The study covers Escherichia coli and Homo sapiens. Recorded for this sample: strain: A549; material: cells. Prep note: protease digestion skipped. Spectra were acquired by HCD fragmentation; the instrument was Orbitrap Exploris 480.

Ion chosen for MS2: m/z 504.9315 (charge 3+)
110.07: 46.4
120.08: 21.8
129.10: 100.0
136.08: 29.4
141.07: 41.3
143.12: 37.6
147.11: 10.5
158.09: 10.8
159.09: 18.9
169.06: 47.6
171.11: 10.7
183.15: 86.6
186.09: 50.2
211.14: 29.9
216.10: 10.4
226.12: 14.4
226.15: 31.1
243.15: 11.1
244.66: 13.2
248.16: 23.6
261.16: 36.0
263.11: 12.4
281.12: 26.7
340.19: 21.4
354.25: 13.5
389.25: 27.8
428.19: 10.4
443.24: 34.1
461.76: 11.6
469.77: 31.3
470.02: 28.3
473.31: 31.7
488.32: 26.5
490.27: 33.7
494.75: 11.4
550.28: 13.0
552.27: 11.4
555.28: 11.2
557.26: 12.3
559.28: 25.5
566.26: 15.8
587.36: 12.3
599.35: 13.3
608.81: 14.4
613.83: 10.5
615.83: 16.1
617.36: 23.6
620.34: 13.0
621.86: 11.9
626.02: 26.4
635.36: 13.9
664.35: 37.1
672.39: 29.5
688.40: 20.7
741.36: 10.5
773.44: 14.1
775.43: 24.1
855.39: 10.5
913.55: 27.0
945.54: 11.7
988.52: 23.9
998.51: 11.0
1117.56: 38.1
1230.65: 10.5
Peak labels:
m/z 248.16: y2
m/z 473.31: y4
m/z 587.36: y5
m/z 773.44: y6
m/z 988.52: y8
m/z 494.75: y8(2+)
m/z 1117.56: y9
m/z 559.28: y9(2+)
m/z 1230.65: y10
m/z 615.83: y10(2+)
m/z 664.35: y11(2+)
m/z 443.24: y11(3+)
m/z 186.09: b2
m/z 550.28: y9-18(2+)
m/z 169.06: b2-17
m/z 158.09: a2
m/z 340.19: internal PIE
m/z 555.28: internal PIESQ
m/z 159.09: Imm-W
Peptide call: ANPIESQWNPKKT
Certainty: 99%
Alternatives: -
Chemical formula: C67H105N19O21; Calculated mass: 1511.7732 Da; Mass error: -0.4 ppm; Share of listed intensity explained: 30%; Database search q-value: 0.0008; Organism: Homo sapiens; Precursor neutral mass: 1511.773 Da